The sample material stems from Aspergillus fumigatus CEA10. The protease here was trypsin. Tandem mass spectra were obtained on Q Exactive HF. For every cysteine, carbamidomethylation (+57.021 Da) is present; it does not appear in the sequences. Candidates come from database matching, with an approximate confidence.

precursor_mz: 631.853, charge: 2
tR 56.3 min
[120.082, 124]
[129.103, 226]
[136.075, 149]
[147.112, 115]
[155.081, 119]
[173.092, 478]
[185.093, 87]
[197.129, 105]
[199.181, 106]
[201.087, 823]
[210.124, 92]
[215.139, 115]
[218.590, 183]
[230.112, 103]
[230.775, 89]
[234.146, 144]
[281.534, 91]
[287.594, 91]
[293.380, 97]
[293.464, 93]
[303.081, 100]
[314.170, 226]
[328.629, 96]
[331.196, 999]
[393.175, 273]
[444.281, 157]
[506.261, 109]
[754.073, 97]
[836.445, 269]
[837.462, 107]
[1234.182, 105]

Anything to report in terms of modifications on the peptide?
No reportable modification.

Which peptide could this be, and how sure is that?
AEILTQYLPSK (99%)

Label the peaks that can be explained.
y1 147.112 | y2 234.146 | y3 331.196 | y4 444.281 | y7 836.445 | b2 201.087 | b3 314.170 | y1-H2O 129.103 | a2 173.092 | int(PS) 185.093 | int(LT-H2O) 197.129 | int(LT) 215.139 | int(TQ) 230.112 | int(TQY) 393.175 | int(LTQY) 506.261 | immonium Y 136.075